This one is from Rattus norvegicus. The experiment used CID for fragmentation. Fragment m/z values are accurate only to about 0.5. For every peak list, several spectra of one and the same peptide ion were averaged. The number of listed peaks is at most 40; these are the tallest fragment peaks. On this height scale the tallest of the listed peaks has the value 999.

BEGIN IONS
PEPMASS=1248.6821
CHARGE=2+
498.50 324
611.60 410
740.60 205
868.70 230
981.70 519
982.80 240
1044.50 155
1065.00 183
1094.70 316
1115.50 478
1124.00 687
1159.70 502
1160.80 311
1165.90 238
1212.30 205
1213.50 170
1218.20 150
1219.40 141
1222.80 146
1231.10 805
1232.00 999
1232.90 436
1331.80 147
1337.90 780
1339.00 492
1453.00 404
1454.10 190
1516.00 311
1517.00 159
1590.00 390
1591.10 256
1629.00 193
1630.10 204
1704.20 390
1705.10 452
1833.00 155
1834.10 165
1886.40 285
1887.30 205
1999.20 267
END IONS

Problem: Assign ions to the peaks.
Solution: 498.50: y4 | 611.60: y5 | 740.60: y6 | 868.70: y7 | 981.70: y8 | 982.80: y8 isotope | 1044.50: b9 | 1094.70: y9 | 1124.00: y20(2+) | 1159.70: b10 | 1160.80: b10 isotope | 1165.90: y10 | 1331.80: b12 | 1337.90: y12 | 1339.00: y12 isotope | 1453.00: y13 | 1454.10: y13 isotope | 1516.00: b14 | 1517.00: b14 isotope | 1590.00: y14 | 1591.10: y14 isotope | 1629.00: b15 | 1630.10: b15 isotope | 1704.20: y15 | 1705.10: y15 isotope | 1833.00: y16 | 1834.10: y16 isotope | 1999.20: b18

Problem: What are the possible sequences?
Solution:
- HLTQALENHDATAILQELPLLR (99%)

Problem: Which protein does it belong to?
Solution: BPI fold-containing family B member 1 (Bpifb1, A0JPN3), residues 36 to 57.

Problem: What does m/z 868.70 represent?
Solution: The peak at m/z 868.70 is the ion y7, which here means the last 7 residues (QELPLLR), charge 1+.